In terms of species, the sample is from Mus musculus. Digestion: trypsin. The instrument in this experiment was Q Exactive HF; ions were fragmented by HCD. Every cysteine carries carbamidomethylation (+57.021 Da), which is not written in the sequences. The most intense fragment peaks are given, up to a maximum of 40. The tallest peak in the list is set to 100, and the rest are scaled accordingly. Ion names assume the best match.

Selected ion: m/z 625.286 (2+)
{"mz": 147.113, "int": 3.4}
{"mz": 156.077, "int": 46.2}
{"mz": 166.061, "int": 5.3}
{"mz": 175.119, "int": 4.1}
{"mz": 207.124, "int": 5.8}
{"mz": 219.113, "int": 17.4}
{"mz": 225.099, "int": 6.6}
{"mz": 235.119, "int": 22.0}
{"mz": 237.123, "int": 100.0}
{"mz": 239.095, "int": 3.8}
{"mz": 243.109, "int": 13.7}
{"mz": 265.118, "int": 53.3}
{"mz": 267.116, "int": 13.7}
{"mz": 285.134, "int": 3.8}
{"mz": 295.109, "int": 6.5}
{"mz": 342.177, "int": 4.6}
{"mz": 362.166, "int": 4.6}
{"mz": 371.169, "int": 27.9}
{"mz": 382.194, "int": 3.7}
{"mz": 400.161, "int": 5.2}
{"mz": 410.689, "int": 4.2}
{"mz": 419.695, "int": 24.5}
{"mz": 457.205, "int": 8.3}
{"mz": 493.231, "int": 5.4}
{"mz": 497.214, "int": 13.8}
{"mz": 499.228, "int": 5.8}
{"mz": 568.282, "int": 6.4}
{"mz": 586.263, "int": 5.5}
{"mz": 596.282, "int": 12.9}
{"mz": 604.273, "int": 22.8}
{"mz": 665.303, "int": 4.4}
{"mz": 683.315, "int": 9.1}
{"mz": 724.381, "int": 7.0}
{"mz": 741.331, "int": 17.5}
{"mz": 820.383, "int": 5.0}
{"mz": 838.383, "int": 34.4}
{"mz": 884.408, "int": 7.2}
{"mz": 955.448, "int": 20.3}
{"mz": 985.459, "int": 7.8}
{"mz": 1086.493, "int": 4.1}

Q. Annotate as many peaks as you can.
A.
ion	m/z
y1	156.077
y2	243.109
y3	342.177
y4	457.205
y5	604.273
y6	741.331
y6 2+	371.169
y7	838.383
y7 2+	419.695
y8	985.459
y8 2+	493.231
b2	265.118
y2-H2O	225.099
y5-H2O	586.263
y6-H2O 2+	362.166
y7-H2O 2+	410.689
a2	237.123
internal PH-CO	207.124
internal PH	235.119
internal HF	285.134
internal HFD	400.161
internal PHFD	497.214
internal HFDV	499.228
internal PHFDV	596.282
internal PHFDVS	683.315

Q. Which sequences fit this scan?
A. TYFPHFDVSH 0.99